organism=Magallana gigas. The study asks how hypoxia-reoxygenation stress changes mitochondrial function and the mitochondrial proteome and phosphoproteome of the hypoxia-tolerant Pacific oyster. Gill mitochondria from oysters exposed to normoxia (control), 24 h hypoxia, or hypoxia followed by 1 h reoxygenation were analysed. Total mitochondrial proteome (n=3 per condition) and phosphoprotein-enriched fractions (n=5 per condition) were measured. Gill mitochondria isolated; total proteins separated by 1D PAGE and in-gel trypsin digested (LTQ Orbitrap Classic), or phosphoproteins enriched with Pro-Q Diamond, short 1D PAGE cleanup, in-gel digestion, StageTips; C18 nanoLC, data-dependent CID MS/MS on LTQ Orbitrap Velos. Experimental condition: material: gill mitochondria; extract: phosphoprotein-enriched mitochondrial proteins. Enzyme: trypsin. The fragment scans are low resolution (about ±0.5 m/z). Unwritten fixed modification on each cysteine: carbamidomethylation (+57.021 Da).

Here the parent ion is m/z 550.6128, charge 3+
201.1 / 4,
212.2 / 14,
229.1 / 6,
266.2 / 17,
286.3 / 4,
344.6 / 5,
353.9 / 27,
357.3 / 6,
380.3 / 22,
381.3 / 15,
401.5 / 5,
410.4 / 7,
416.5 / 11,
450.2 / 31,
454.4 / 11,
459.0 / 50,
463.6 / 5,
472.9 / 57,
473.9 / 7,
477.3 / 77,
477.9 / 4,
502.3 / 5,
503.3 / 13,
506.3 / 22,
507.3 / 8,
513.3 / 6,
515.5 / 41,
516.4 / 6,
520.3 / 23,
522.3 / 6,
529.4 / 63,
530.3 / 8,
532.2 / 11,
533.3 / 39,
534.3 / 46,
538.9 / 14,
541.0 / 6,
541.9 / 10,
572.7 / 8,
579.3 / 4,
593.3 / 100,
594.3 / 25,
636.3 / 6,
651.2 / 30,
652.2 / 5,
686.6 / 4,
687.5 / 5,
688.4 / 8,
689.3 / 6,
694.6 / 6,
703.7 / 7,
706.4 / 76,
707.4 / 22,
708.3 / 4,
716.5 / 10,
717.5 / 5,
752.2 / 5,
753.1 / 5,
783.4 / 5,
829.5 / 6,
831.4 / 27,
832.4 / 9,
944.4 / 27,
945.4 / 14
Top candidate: MKDILDDILSNNMK
Match probability: 99%
Modified residues: none | Calculated mass: 1648.8164 Da | Error: +0.1 ppm | Cleavages seen: 5 of 13 | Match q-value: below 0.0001 | Observed mass: 1648.817 Da
Assigned peaks:
  353.9 y6^2+
  357.3 b3-18
  410.4 y7^2+
  416.5 b7^2+
  472.9 b8^2+
  506.3 y4
  507.3 y4 M+1
  520.3 b9-18^2+
  529.4 b9^2+
  572.7 b10^2+ or y10-18^2+
  593.3 y5
  594.3 y5 M+1
  688.4 y6-18 or a6
  706.4 y6
  707.4 y6 M+1
  716.5 b6
  717.5 b6 M+1
  831.4 b7
  832.4 b7 M+1
  944.4 b8
  945.4 b8 M+1